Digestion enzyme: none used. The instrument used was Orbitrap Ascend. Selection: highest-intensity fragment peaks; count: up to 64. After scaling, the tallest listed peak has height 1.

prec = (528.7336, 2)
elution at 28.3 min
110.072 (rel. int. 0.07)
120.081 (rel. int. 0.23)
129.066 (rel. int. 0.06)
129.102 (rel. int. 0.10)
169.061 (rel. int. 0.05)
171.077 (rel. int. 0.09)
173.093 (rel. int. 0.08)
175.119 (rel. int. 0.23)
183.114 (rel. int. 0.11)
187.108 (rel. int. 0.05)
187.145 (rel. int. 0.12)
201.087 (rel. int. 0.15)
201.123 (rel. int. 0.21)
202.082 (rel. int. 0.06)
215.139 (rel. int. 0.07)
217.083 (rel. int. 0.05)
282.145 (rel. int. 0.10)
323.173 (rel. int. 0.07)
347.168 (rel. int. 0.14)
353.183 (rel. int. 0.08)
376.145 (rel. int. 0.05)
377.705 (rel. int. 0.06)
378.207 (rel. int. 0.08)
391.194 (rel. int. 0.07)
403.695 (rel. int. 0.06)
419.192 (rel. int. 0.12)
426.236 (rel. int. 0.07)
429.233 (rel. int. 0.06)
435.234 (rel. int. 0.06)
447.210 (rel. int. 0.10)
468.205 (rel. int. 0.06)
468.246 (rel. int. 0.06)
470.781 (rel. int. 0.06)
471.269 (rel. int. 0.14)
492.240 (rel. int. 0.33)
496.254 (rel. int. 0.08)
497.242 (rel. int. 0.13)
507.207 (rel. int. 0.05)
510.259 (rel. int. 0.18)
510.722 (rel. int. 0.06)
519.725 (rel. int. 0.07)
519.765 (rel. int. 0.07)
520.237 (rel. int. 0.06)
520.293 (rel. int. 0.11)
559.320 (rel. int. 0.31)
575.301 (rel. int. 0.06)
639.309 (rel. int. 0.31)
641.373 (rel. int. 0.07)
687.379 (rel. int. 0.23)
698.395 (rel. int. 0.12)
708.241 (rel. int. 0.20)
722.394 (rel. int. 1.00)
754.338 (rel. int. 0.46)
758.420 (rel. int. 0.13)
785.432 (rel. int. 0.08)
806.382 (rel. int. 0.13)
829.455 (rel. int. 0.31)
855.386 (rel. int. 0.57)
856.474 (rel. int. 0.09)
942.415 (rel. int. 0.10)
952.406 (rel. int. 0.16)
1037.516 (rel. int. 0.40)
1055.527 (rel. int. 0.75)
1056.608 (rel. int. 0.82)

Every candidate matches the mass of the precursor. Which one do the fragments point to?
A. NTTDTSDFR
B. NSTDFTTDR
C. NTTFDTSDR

Candidate B.

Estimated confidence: 0.99
Fragment assignments: F immonium 120.081; y1 175.119; b2 202.082; y3 391.194; y7-H2O 2+ 419.192; y4 492.240; precursor-H2O 2+ 519.725; y5 639.309; y6 754.338; y7 855.386; y8 942.415